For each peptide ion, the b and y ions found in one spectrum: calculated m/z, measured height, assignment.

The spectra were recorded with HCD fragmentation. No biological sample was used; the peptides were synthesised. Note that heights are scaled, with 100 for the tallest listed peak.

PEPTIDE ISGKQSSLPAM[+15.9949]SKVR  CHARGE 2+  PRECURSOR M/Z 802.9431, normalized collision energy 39
175.119	63	y1
201.123	23	b2
274.187	17	y2
386.240	20	b4
402.282	23	y3
402.723	7	y7(2+)
489.314	40	y4
514.298	53	b5
601.330	20	b6
636.350	7	y5
688.362	13	b7
707.387	7	y6
746.401	3	y14(2+)
801.446	3	b8
804.440	100	y7
917.524	17	y8
1004.556	23	y9
1091.588	50	y10
1219.646	23	y11

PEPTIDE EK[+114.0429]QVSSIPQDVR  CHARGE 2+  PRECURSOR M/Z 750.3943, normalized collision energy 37
175.119	31	y1
274.187	100	y2
372.188	14	b2
389.214	9	y3
500.246	24	b3
614.326	82	y5
727.410	19	y6
814.442	24	y7
901.474	83	y8
983.516	6	b8
1000.542	55	y9
1111.574	18	b9
1128.601	45	y10

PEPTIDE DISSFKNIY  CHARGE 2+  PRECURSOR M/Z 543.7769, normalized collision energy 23
182.081	46	y1
229.118	41	b2
295.165	5	y2
316.150	12	b3
429.721	6	y7(2+)
453.240	3	b8(2+)
537.303	5	y4
678.346	8	b6
684.372	11	y5
771.404	16	y6
792.389	27	b7
858.436	100	y7
905.473	55	b8

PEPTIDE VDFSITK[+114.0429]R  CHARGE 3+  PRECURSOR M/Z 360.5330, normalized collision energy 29
175.119	31	y1
215.103	24	b2
259.656	2	y3(2+)
316.198	2	y4(2+)
362.171	4	b3
417.257	22	y2
449.203	3	b4
453.240	2	b7(2+)
518.305	100	y3
631.389	49	y4
718.421	100	y5

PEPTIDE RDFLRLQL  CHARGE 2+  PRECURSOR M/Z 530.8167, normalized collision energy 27
132.102	38	y1
260.160	19	y2
272.135	80	b2
344.698	61	b5(2+)
373.245	11	y3
401.240	30	b6(2+)
419.204	22	b3
465.269	100	b7(2+)
532.288	42	b4
642.430	20	y5
688.389	12	b5
789.498	100	y6
904.525	71	y7

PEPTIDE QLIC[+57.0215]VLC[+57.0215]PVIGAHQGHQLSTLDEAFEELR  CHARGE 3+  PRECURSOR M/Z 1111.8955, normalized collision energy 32
175.119	20	y1
242.150	51	b2
288.203	15	y2
355.234	34	b3
417.246	8	y3
515.265	10	b4
546.288	4	y4
614.333	15	b5
693.357	5	y5
727.417	6	b6
764.394	12	y6
887.448	4	b7
893.436	23	y7
1005.487	21	y17(2+)
1008.463	9	y8
1069.517	29	y19(2+)
1121.547	6	y9
1126.059	19	y20(2+)
1175.593	6	y21(2+)
1222.595	6	y10
1224.119	100	y22(2+)
1253.674	3	b11
1304.135	64	y23(2+)
1309.627	20	y11
1360.677	50	y24(2+)
1422.711	14	y12
1490.226	32	y26(2+)
1546.768	17	y27(2+)
1550.770	8	y13
1687.829	4	y14
1744.850	11	y15
1872.909	5	y16